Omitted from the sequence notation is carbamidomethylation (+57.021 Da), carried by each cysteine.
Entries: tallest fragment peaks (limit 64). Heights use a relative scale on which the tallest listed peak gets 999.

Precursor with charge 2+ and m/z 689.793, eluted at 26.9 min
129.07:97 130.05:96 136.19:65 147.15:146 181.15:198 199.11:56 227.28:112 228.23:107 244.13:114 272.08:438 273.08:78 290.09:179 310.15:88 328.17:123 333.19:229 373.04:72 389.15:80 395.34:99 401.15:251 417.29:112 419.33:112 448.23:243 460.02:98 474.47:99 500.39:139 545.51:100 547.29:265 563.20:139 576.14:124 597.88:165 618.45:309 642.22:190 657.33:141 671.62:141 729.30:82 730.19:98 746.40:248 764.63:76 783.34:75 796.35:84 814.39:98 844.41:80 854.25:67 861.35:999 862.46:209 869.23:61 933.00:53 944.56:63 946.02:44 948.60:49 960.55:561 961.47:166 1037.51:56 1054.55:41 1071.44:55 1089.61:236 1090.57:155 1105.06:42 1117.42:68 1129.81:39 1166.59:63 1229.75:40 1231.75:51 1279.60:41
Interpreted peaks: {"147.15": "y1 +K", "333.19": "y3 +GE", "448.23": "y4 +D", "547.29": "y5 +V", "618.45": "y6 +A", "310.15": "y6++", "746.40": "y7 +Q", "861.35": "y8 +D", "960.55": "y9 +V", "1089.61": "y10 +E", "545.51": "y10++", "290.09": "b2 +EC", "129.07": "y1-H2O", "729.30": "y7-NH3", "844.41": "y8-NH3", "1071.44": "y10-H2O", "272.08": "b2-H2O", "401.15": "b3-H2O", "814.39": "b7-H2O", "862.46": "y8 iso1", "961.47": "y9 iso1", "1090.57": "y10 iso1"}
What it could be: {"ECEVDQAVDGEK": "confident, 99%"}
Molecular formula: C54H87N15O25S
Share of listed intensity explained: 58%
Backbone bonds with an ion: 9 of 11
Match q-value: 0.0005
Protein's organism: Danio rerio
Order taken from the database: E1-C2, G10-E11

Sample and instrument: Origin (species): Danio rerio. Experimental condition: material: extracellular vesicles. Digestion protease: trypsin. Instrument: LTQ Orbitrap; fragmentation: HCD. MS2 resolution: low (0.5 m/z tolerance).